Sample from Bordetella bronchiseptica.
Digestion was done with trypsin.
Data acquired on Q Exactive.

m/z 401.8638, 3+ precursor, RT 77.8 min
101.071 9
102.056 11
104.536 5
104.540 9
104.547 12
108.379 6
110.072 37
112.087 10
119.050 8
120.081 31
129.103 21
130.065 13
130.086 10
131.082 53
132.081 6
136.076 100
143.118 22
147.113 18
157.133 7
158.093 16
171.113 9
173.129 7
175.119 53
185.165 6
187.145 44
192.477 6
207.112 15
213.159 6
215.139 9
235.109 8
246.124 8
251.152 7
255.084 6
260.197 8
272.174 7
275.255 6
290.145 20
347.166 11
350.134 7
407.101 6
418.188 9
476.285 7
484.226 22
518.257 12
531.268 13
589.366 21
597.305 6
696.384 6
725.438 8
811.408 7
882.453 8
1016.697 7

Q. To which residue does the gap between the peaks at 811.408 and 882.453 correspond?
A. Difference 71.045, in line with alanine (A) (residue mass 71.037).

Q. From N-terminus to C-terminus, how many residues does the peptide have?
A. Its length is 11 residues.

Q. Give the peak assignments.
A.
- y1, 175.119
- y2, 290.145
- y3, 347.166
- y4, 484.226
- y5, 597.305
- y6, 696.384
- y7, 811.408
- y8, 882.453
- y1-17, 158.093
- a2, 131.082
- int VL-28, 185.165
- int AY-28, 207.112
- int VL, 213.159
- int AY, 235.109
- int LH, 251.152
- int YAD, 350.134
- imm(H), 110.072
- imm(R-17), 112.087
- imm(Y), 136.076

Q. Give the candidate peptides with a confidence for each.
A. SAYADVLHGDR
Conf.: 0.99

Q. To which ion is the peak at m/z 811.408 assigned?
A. The peak at m/z 811.408 is y7: the last 7 residues (DVLHGDR), charge 1+.